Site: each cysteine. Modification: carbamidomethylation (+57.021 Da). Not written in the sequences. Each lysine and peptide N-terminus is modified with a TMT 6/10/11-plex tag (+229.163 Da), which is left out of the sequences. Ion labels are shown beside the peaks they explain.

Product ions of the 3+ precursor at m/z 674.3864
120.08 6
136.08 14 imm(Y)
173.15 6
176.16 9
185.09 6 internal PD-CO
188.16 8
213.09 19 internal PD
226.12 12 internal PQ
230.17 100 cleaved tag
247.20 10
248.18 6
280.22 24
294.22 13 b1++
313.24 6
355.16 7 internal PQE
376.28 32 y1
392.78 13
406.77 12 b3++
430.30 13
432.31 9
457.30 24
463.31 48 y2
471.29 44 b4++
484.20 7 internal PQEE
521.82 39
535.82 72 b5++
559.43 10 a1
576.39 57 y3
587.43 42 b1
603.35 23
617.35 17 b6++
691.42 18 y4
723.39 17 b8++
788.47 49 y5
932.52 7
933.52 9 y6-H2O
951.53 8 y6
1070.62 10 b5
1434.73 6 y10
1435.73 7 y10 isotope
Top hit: KPQEEYPDLSK
ID confidence: confident, 99%
Alternatives: n/a
Mods: only the fixed ones; Calculated monoisotopic mass: 2020.1449 Da; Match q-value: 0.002; Taxon: Mus musculus; Residues whose order the peaks leave open: P2-Q3

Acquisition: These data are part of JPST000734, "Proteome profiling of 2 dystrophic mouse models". Taxon: Mus musculus. Sample details: strain: C57BL/6 background; material: tibialis anterior muscle; health: mixed: healthy and Duchenne muscular dystrophy models; multiplexed genotypes: wild type, mdx, mdx52 (3 mice each); fraction: IEF fraction 65. Enzymatic digestion was performed using trypsin. Mass spectrometer Q Exactive, fragmentation HCD.